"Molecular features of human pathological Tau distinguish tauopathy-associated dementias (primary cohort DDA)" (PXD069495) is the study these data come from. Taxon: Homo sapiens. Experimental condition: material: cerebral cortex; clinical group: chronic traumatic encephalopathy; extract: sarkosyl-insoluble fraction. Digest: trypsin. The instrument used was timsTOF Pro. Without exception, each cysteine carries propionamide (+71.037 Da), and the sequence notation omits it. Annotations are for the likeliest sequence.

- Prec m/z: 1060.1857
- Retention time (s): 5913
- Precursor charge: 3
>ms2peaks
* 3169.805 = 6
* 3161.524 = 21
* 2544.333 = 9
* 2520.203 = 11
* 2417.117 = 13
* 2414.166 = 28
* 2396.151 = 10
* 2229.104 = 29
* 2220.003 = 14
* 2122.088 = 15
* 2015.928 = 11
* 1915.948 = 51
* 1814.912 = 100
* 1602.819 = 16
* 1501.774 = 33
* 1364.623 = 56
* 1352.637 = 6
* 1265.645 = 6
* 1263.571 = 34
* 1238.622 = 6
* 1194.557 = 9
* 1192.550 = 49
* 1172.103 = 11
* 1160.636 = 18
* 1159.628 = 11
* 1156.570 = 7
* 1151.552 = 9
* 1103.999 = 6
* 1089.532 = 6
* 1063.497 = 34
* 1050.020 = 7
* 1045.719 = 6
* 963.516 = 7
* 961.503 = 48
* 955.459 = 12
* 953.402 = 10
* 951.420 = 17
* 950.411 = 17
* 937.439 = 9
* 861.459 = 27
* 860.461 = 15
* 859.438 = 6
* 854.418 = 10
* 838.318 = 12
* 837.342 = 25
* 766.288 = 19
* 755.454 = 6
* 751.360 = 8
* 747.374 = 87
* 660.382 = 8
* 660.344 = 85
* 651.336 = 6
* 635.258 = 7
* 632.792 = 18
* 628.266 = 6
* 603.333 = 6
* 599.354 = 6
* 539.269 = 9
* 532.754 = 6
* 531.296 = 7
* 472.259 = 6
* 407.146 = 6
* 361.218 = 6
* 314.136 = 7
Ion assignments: [(314.136, "int. TPD"), (361.218, "y3"), (472.259, "y4-NH3"), (635.258, "b6"), (660.344, "y6"), (747.374, "y7"), (766.288, "b7"), (837.342, "b8"), (859.438, "y16++"), (860.461, "y8"), (950.411, "b9"), (951.420, "b9 isotope"), (961.503, "y9"), (1050.020, "y20-NH3++"), (1063.497, "b10"), (1159.628, "y11"), (1192.550, "b11"), (1263.571, "b12"), (1364.623, "b13"), (1501.774, "y14"), (1602.819, "y15"), (1814.912, "y17"), (1915.948, "y18"), (2229.104, "y21"), (2414.166, "b23-H2O")]
Candidates:
1. MGM[Oxidation]EAVMALLEATPDTPACVVTLSGNQSVR, probability 50%
2. M[Oxidation]GMEAVMALLEATPDTPACVVTLSGNQSVR, probability 35%
3. MGMEAVM[Oxidation]ALLEATPDTPACVVTLSGNQSVR, probability 10%
Source protein: ATP-dependent 6-phosphofructokinase, liver type (PFKL, P17858) | Neutral mass: 3177.535 Da